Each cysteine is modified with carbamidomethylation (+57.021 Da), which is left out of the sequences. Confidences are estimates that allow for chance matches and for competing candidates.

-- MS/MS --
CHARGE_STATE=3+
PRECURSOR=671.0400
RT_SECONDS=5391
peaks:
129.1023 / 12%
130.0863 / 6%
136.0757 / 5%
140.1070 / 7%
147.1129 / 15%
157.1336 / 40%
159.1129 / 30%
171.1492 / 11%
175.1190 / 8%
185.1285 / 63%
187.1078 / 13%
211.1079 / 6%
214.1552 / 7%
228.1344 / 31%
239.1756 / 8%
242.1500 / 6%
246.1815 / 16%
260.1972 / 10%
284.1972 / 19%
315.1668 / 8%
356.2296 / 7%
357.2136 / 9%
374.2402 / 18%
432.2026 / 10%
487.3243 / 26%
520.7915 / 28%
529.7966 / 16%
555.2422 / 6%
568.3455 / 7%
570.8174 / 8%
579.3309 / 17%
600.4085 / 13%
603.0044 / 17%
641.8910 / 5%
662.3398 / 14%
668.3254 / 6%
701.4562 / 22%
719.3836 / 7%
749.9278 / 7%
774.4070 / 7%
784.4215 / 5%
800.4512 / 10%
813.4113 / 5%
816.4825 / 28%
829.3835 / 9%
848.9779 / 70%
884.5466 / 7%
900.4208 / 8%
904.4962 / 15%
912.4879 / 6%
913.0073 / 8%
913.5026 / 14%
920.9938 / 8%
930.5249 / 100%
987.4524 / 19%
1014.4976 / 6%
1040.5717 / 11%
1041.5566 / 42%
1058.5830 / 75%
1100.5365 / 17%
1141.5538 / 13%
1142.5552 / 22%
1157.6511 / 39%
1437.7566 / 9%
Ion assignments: 147.11 is y1 +K, 260.20 is y2 +I, 884.55 is y7, 641.89 is y10^2 +ERI, 749.93 is y12^2 +SE, 800.45 is y13^2 +T, 848.98 is y14^2 +P, 913.01 is y15^2 +Q, 187.11 is b2 +SV, 315.17 is b3 +Q, 129.10 is y1-H2O, 130.09 is y1-NH3, 904.50 is y15-NH3^2, 159.11 is a2, 913.50 is y15^2 M+1
Proposed sequence: SVQPTSEERIPK[Propionyl]TIEIK
Reliability: 80%

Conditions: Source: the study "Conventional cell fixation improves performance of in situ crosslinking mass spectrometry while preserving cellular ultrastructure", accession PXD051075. Species listed for the study: Escherichia coli and Homo sapiens. Sample details: strain: A549; material: cells; treatment: 4% formaldehyde fixation; dose: 1 mM labeling reagent; time: 30 min labeling; medium: Ham's F-12K with 10% FBS. Digest: trypsin. Recorded with HCD fragmentation (instrument: Orbitrap Eclipse).